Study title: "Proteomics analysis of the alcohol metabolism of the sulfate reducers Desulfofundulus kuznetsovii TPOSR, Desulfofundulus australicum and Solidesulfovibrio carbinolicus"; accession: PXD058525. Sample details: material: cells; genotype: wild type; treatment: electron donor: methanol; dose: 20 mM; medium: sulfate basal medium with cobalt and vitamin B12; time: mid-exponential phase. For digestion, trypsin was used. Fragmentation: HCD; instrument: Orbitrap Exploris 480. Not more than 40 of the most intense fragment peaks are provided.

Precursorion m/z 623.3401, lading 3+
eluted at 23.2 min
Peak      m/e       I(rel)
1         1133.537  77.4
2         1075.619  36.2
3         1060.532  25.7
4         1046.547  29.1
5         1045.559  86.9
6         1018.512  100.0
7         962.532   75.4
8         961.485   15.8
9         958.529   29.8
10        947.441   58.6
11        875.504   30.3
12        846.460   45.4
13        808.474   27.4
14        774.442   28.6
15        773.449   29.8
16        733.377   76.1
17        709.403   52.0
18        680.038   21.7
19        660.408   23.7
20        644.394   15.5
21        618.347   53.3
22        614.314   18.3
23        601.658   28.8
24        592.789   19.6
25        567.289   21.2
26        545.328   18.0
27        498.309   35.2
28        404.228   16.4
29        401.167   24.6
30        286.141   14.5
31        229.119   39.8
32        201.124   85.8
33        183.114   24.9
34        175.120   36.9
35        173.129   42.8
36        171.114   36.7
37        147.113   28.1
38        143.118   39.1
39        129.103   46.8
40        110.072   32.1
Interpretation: RILDPNVLGGEHYGTAR [0.90]
Explained intensity: 20%; Cleavages seen: 7 of 16; Specificity: one end was not made by the enzyme; Residues whose order the peaks leave open: R1-D4, P5-N6, G9-H12, G14-A16
Interpreted peaks:
175.120 y1
404.228 y4
567.289 y5
947.441 y9
1060.532 y10
498.309 b4
709.403 b6
808.474 b7
110.072 immonium H